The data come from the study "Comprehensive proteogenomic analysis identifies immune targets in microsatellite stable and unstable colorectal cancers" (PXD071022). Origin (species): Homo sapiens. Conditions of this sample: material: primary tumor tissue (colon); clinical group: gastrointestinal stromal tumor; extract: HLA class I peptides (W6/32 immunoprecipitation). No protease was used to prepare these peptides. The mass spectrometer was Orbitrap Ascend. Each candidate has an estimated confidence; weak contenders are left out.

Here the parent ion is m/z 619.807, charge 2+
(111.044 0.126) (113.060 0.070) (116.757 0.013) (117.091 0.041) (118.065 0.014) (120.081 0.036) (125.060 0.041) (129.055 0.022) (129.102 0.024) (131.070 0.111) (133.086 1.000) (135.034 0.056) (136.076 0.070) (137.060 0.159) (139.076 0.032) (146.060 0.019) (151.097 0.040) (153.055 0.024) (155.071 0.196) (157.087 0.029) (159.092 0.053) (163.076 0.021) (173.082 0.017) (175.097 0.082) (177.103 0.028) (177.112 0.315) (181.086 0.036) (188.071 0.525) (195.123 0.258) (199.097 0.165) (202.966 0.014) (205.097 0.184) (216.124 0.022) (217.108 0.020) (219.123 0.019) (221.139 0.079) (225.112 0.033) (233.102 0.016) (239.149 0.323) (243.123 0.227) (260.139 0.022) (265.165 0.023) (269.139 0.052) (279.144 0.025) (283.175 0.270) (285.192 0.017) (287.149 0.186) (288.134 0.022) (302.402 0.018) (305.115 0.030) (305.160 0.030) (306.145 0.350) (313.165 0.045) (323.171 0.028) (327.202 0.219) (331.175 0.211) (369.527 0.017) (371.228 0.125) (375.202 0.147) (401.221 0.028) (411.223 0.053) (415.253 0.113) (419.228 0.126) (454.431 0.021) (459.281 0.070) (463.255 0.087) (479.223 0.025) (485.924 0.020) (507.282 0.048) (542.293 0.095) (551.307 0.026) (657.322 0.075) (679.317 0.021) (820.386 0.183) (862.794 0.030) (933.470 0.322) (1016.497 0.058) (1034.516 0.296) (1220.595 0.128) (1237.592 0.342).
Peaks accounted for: y1 +W (205.097); y2 +T (306.145); y3 +L (419.228); b5 (542.293); b6 +D (657.322); b7 +Y (820.386); b8 +L (933.470); b9 +T (1034.516); y2-H2O (288.134); y3-H2O (401.221); b2-H2O (239.149); b9-H2O (1016.497); imm Y (136.076); imm W (159.092)
Ranked matches: {"KQDAVDYLTW": 0.99}
PTMs: none | Matched intensity: 26% | Bonds covered: 5 of 9 | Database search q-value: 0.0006 | From protein: U5 small nuclear ribonucleoprotein 200 kDa helicase (SNRNP200, O75643) | Protein positions: 1748-1757 | Organism: Homo sapiens | Neutral mass: 1237.599 Da